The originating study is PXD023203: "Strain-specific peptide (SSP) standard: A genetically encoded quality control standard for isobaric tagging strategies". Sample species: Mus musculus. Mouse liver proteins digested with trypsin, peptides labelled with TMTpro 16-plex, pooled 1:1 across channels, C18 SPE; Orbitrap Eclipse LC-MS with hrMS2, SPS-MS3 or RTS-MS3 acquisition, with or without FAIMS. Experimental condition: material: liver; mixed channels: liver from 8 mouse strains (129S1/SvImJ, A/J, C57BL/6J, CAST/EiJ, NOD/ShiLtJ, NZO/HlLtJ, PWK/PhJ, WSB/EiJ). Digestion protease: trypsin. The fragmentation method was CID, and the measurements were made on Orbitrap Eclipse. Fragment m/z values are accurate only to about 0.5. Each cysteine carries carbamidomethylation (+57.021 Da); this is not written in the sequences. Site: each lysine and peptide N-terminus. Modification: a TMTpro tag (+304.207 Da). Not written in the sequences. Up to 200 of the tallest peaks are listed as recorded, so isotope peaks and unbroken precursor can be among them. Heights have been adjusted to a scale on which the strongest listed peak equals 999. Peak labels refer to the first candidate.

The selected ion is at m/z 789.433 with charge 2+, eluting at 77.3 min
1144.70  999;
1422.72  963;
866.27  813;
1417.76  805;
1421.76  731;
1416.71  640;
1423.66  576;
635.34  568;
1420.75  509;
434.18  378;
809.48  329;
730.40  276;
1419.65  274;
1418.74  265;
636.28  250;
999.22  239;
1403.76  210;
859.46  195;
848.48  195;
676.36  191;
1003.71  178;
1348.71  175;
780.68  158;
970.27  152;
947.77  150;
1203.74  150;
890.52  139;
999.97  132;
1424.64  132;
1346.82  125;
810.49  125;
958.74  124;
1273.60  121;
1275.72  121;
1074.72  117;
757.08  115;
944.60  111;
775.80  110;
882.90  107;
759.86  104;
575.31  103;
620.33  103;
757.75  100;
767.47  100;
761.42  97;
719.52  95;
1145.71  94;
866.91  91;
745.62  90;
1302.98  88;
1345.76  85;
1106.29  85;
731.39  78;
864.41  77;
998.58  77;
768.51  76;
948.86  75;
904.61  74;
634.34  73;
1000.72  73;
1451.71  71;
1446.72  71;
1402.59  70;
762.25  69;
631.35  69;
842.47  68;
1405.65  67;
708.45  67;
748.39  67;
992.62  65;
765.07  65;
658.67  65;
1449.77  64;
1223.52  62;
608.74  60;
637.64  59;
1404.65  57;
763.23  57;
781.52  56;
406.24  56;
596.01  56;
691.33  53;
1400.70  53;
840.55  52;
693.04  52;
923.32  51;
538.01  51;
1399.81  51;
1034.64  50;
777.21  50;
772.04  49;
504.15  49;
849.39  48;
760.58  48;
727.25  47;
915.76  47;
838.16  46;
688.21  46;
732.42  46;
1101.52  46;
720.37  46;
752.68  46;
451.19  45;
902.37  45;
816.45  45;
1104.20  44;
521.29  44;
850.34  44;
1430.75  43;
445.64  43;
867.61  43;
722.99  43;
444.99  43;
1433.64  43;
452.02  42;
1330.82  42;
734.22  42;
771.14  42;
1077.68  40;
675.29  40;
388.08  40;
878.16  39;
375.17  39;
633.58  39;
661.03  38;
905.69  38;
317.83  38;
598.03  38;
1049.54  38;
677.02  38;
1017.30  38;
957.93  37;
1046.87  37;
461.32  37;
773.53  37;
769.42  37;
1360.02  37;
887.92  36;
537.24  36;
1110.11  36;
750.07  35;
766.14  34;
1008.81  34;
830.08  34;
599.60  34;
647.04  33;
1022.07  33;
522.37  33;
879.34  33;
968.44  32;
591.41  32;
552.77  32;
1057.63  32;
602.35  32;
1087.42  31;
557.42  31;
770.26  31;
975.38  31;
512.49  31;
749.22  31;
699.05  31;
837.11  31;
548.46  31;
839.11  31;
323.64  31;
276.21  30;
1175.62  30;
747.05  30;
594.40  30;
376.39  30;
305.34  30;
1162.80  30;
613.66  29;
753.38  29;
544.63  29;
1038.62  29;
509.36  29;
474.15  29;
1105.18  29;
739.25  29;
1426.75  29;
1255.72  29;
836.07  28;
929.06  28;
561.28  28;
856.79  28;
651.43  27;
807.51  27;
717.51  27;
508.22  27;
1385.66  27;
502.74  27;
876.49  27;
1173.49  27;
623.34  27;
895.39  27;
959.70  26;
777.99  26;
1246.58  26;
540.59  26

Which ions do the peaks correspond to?
631.35 y5 | 730.40 y6 +V | 859.46 y7 +E | 1144.70 y9 +WV | 434.18 b1 +E | 620.33 b2 +W | 719.52 b3 +V | 848.48 b4 +E | 1034.64 b6 +VS | 1275.72 b8 +QL | 1403.76 b9 +Q | 842.47 y7-NH3 | 602.35 b2-H2O | 406.24 a1 | 780.68 precursor-H2O²⁺ | 720.37 b3 isotope | 731.39 y6 isotope | 849.39 b4 isotope | 1145.71 y9 isotope | 1404.65 b9 isotope

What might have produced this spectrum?
1. EWVEVSQLQR [high]

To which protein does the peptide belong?
7-alpha-hydroxycholest-4-en-3-one 12-alpha-hydroxylase (Cyp8b1, O88962), residues 224 to 233.

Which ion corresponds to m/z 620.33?
The ion at m/z 620.33 is b2, corresponding to the first 2 residues (EW), charge 1+.

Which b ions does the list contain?
b1, b2, b3, b4, b6, b8 and b9.